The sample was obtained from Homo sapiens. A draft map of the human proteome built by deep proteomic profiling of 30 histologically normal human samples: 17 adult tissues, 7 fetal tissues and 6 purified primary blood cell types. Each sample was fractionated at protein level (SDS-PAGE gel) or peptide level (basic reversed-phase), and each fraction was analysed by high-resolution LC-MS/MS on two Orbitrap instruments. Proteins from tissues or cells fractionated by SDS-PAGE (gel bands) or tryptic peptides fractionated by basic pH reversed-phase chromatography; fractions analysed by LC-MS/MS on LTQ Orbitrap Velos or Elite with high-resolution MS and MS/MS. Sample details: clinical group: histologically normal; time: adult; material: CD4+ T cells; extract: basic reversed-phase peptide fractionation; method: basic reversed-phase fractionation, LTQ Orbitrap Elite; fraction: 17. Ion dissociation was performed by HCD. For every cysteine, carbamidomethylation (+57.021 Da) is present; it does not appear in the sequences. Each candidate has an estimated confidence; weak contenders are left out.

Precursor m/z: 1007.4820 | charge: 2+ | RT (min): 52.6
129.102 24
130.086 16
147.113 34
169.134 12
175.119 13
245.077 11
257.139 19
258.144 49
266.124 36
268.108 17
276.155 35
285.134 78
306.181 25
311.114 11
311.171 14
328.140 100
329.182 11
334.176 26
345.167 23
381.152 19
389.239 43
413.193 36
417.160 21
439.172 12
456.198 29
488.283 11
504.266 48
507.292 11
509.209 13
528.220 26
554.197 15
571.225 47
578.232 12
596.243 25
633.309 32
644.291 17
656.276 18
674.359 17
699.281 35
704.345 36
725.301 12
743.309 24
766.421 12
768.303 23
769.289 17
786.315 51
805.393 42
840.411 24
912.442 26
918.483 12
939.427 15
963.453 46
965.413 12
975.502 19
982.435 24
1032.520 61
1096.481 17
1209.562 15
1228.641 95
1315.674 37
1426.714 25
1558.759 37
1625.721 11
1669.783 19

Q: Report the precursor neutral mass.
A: 2012.949 Da = 2 × (m/z − 1.00728).

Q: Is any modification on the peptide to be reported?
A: Yes. Modification list: carbamylation on the N-terminus.

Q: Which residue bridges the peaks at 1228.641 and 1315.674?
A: The peaks are 87.033 apart, matching serine (S) with residue mass 87.032.

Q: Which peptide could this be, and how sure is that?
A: (+43.01)-FHQDQSPVGGLTAEDIEK
ID confidence: near certain
Alternative assignments: none close

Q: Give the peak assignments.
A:
- 129.102: y1-H2O
- 130.086: y1-NH3
- 147.113: y1
- 245.077: internal ED
- 258.144: y2-H2O
- 266.124: internal HQ
- 276.155: y2
- 311.171: internal PVGG
- 328.140: b2
- 329.182: internal GGLT
- 381.152: internal HQD
- 389.239: y3
- 417.160: internal TAED
- 439.172: b3-NH3
- 456.198: b3
- 504.266: y4
- 509.209: internal HQDQ
- 554.197: b4-NH3
- 571.225: b4
- 633.309: y5
- 699.281: b5
- 704.345: y6
- 768.303: b6-H2O
- 769.289: b6-NH3
- 786.315: b6
- 805.393: y7
- 912.442: y17++
- 918.483: y8
- 965.413: b8-NH3
- 975.502: y9
- 982.435: b8
- 1032.520: y10
- 1096.481: b10
- 1209.562: b11
- 1228.641: y12
- 1315.674: y13
- 1426.714: y14-NH3
- 1558.759: y15
- 1625.721: b15
- 1669.783: y16-NH3

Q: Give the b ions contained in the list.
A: b2, b3, b4, b5, b6, b8, b10, b11 and b15.